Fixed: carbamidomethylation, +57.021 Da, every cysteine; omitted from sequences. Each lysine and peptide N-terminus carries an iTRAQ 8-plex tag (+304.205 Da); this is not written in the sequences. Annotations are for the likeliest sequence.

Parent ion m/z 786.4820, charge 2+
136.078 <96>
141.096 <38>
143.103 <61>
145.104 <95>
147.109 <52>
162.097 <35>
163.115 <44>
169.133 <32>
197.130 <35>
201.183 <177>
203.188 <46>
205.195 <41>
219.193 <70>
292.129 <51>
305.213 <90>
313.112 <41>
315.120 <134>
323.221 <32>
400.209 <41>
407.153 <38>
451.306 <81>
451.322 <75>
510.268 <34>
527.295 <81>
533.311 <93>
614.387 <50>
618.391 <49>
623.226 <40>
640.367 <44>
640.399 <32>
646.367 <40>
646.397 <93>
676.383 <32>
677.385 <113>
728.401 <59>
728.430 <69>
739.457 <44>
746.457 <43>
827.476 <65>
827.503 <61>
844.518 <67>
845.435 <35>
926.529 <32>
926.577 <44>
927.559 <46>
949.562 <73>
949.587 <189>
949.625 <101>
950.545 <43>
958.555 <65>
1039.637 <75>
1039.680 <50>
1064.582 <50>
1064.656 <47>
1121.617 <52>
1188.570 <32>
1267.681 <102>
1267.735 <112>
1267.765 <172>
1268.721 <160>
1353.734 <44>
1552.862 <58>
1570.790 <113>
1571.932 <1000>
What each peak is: y(1) +K (451.32) | y(2) +Y (614.39) | y(3) +N (728.43) | y(4) +V (827.50) | y(5) +V (926.58) | y(6) +I (1039.64) | b(2) +PM (533.31) | b(3) +I (646.40) | b(5) +VV (844.52) | b(6) +N (958.56) | b(7) +Y (1121.62) | a(3) (618.39) | immonium Y (136.08) | tag ion (305.21)
First choice: PMIVVNYK
Probability correct: 0.99
Monoisotopic mass: 1570.9366 Da; Precursor error: +8.1 ppm; Bonds covered: 6 of 7; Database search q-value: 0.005; Precursor neutral mass: 1570.949 Da

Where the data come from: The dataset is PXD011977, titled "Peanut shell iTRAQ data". The sample originates from Arachis hypogaea. Conditions of this sample: run type: fraction series; material: shell; extract: high-pH reversed-phase peptide fraction; itraq channels: mixed treatment conditions. Cleaved with trypsin. The mass spectrometer used for acquisition was TripleTOF 5600.